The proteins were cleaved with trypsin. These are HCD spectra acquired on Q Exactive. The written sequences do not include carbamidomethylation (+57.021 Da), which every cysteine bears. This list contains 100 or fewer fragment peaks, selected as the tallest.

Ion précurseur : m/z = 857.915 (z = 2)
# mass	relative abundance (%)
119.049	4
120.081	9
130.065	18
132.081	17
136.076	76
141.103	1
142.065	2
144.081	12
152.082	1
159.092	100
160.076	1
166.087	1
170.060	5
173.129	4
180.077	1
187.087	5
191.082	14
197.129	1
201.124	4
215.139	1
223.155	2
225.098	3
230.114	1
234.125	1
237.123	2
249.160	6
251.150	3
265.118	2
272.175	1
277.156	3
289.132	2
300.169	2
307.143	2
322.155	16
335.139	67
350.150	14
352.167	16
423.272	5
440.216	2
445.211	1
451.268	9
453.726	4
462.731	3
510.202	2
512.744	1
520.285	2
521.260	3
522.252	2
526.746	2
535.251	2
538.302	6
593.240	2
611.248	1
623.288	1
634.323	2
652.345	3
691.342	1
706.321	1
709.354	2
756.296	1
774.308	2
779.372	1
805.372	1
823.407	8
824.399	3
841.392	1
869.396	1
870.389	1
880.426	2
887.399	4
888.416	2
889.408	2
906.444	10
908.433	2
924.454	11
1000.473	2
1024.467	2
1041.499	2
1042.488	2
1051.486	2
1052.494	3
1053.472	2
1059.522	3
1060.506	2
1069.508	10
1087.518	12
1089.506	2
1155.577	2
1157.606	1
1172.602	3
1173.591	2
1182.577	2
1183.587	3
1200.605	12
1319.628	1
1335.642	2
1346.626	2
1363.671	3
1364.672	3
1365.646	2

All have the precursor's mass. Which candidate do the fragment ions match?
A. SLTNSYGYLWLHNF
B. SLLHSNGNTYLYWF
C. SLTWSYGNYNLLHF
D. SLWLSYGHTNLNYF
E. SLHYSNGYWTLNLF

Result: B, SLLHSNGNTYLYWF.

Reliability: high, 99%
Labelled peaks: 120.08 is Imm-F, 136.08 is Imm-Y, 159.09 is Imm-W, 166.09 is y1, 173.13 is a2, 201.12 is b2, 223.16 is LH-CO internal, 225.10 is HS internal, 237.12 is TY-CO internal, 249.16 is YL-CO internal, 251.15 is LH internal, 265.12 is TY internal, 277.16 is YL internal, 322.16 is YW-CO internal, 350.15 is YW internal, 352.17 is y2, 423.27 is a4, 440.22 is YLY internal, 451.27 is b4, 453.73 is b9-H2O 2+, 462.73 is b9 2+, 520.29 is b5-H2O, 538.30 is b5, 652.35 is b6, 823.41 is b8, 906.44 is b9-H2O, 924.45 is b9, 1059.52 is a10, 1069.51 is b10-H2O, 1087.52 is b10, 1172.60 is a11, 1183.59 is b11-NH3, 1200.61 is b11, 1363.67 is b12, 1364.67 is b12 isotope